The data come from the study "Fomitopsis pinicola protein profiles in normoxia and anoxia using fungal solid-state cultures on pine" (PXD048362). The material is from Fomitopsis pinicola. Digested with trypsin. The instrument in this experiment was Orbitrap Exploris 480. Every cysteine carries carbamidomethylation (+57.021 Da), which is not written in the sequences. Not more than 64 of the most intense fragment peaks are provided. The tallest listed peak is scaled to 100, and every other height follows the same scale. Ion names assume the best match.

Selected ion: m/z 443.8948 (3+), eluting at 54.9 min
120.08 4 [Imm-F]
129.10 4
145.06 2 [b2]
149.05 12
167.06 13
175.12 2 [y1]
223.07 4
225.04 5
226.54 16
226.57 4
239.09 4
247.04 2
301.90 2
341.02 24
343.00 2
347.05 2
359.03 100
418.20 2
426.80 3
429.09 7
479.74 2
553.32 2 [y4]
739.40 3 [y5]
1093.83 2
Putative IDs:
#1 SGGELFWHLQR, probability 0.90
Calculated mass: 1328.6626 Da | Matched intensity: 6% | Bonds covered: 4 of 10 | Precursor neutral mass: 1328.663 Da | Residues the ladder does not order: S1-G2, G3-F6, H8-Q10